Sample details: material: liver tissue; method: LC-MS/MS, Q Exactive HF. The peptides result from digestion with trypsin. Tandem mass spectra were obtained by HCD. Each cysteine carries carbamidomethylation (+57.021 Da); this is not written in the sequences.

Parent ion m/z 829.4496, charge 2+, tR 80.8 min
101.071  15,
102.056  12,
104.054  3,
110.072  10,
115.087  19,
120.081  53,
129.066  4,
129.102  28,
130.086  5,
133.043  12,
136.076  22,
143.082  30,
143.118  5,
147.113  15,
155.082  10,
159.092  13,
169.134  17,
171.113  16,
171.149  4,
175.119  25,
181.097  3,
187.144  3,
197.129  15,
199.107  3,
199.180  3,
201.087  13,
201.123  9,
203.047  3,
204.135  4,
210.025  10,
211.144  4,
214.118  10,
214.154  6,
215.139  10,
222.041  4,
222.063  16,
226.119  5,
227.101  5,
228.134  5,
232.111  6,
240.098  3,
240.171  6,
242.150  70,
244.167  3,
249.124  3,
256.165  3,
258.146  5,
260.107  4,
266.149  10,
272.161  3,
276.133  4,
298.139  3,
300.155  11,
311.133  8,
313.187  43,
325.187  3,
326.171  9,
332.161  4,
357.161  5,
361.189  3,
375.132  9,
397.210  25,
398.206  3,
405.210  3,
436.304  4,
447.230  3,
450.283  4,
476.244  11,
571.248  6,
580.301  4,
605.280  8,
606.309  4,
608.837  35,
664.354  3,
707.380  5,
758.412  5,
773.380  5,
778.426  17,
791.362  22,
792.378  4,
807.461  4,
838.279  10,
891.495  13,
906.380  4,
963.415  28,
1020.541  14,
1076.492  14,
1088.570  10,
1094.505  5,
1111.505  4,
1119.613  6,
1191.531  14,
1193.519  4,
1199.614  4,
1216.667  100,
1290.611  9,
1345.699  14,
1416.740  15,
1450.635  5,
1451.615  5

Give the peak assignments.
1216.67 y10
242.15 b2
120.08 Imm-F
313.19 b3
608.84 y10++
143.08 b1
129.10 y1-H2O
397.21 int. VAEP
115.09 a1
169.13 int. PV-CO
778.43 y6
171.11 int. VA
1416.74 y12
101.07 Imm-Q
147.11 y1
197.13 int. PV
1020.54 y8
1345.70 y11
201.09 int. AE
891.50 y7
102.06 Imm-E
300.16 int. VAE
326.17 int. EPV
1119.61 y9
214.15 a2
227.10 int. EP
143.12 int. VA-CO
758.41 y13++
130.09 y1-NH3
707.38 y5
450.28 y3
298.14 int. AEP
664.35 y11-H2O++
199.11 int. EP-CO

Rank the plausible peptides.
(carb)-VVAEPVELAQEFRK - 99%

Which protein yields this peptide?
NADH dehydrogenase [ubiquinone] iron-sulfur protein 3, mitochondrial (NDUFS3, O75489), residues 219 to 232.